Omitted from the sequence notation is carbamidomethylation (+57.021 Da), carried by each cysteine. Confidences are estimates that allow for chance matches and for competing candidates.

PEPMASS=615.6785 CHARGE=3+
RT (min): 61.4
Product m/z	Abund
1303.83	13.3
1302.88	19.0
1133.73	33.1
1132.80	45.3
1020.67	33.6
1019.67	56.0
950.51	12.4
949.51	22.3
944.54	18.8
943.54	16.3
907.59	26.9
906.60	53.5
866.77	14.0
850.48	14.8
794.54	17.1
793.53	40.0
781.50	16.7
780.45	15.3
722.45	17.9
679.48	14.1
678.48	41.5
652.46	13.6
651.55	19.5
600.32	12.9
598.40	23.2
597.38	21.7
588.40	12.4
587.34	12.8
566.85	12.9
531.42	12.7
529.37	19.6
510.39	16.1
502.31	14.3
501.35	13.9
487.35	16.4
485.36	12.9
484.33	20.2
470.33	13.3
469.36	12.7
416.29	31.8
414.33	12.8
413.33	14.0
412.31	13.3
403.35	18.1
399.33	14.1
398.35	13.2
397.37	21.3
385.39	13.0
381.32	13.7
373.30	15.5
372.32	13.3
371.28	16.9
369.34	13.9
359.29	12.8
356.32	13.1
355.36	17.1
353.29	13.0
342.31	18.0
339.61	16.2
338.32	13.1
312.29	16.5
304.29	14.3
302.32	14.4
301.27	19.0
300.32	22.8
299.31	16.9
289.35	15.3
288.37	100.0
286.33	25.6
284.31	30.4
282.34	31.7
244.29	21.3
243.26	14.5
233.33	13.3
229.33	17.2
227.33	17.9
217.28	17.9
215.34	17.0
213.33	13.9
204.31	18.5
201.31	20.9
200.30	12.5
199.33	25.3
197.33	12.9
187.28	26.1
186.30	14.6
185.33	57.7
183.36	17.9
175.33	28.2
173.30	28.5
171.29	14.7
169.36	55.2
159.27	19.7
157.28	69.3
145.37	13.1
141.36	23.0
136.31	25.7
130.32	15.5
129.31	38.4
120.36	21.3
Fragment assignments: 175.33 is y1 +R; 288.37 is y2 +L; 403.35 is y3 +D; 531.42 is y4 +K; 678.48 is y5 +F; 793.53 is y6 +D; 906.60 is y7 +L; 1019.67 is y8 +L; 510.39 is y8^2; 1132.80 is y9 +L; 416.29 is y10^3 +L; 1302.88 is y11 +G; 866.77 is y15^2; 185.33 is b2 +IA; 300.32 is b3 +D; 600.32 is b6 +DQG; 470.33 is b9^2 +LLL; 282.34 is b3-18; 157.28 is a2; 397.37 is y6^2 or b4-18; 679.48 is y5 isotope; 794.54 is y6 isotope; 907.59 is y7 isotope; 1020.67 is y8 isotope; 1133.73 is y9 isotope; 1303.83 is y11 isotope
Best candidate: IADDQGLLLLDFKDLR, 0.99
Chemical formula: C83H137N21O26; Monoisotopic mass: 1844.0044 Da; Error: +5.0 ppm; From protein: Uncharacterized protein YjgR (yjgR, P39342); Position in protein: 140-155; Species: Escherichia coli; Order taken from the database: D4-Q5

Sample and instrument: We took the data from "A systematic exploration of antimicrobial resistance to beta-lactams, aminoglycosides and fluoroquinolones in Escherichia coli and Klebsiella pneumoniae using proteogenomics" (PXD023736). Sample from Escherichia coli. Conditions of this sample: material: cell pellet; medium: Mueller-Hinton II broth; time: overnight culture. Proteolytic enzyme: trypsin. Run on Orbitrap Fusion Lumos, fragmented with HCD. MS2 resolution: low (0.5 m/z tolerance).